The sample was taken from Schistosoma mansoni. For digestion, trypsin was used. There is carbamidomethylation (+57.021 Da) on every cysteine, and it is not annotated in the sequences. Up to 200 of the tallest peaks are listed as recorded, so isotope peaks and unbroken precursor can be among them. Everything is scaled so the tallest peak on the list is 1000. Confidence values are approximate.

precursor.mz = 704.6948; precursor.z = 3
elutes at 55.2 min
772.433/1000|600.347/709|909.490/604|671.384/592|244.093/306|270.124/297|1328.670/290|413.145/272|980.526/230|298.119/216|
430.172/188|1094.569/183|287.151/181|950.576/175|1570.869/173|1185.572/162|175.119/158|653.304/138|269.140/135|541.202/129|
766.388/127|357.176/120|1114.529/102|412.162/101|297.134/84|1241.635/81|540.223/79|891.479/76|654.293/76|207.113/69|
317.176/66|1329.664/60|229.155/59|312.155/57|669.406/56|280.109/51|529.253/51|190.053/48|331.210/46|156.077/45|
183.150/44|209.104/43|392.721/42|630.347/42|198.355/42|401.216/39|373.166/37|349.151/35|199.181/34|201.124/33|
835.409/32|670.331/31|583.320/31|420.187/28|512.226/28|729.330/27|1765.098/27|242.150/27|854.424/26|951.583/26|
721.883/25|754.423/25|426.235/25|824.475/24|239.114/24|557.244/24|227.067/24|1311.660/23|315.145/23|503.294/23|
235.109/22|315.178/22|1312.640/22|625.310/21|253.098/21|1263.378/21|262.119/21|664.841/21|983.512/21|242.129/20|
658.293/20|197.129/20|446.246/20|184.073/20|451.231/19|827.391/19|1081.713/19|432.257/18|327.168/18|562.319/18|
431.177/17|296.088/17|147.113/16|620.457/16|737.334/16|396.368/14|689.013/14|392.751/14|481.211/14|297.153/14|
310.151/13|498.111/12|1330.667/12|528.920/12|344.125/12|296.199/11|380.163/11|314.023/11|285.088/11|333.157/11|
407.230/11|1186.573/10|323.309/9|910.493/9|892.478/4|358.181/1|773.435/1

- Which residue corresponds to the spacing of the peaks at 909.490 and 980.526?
  For a gap of 71.036, the match is alanine (A), with residue mass 71.037.

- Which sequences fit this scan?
  #1 QWDQLISFNAHTAPATGVR, probability 99%

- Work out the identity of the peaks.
  175.119 (y1), 201.124 (IS internal), 207.113 (SF-CO internal), 209.104 (AH internal), 235.109 (SF internal), 239.114 (HT internal), 242.150 (QL internal), 244.093 (DQ internal), 262.119 (FN internal), 287.151 (a2), 297.134 (b2-H2O), 298.119 (b2-NH3), 310.151 (AHT internal), 315.145 (b2), 327.168 (PATG internal), 331.210 (y3), 333.157 (FNA internal), 349.151 (SFN internal), 357.176 (DQL internal), 358.181 (DQL internal isotope), 412.162 (b3-H2O), 413.145 (b3-NH3), 420.187 (SFNA internal), 426.235 (PATGV internal), 430.172 (b3), 431.177 (b3 isotope), 432.257 (y4), 446.246 (y9-H2O++), 503.294 (y5), 540.223 (b4-H2O), 541.202 (b4-NH3), 583.320 (y6-NH3), 600.347 (y6), 653.304 (b5-H2O), 654.293 (b5-NH3), 664.841 (y13++), 671.384 (y7), 754.423 (y8-H2O), 766.388 (b6-H2O), 772.433 (y8), 773.435 (y8 isotope), 891.479 (y9-H2O), 892.478 (y9-H2O isotope), 909.490 (y9), 910.493 (y9 isotope), 980.526 (y10), 1094.569 (y11), 1114.529 (b9-H2O), 1185.572 (b10-H2O), 1186.573 (b10-H2O isotope), 1241.635 (y12), 1328.670 (y13), 1329.664 (y13 isotope), 1330.667 (y13 2nd isotope)

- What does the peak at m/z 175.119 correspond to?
  m/z 175.119 is labelled y1, which refers to the last residue (R), charge 1+.

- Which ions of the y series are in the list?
  y1, y3, y4, y5, y6, y7, y8, y9, y10, y11, y12 and y13.

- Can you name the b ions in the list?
  b2 and b3.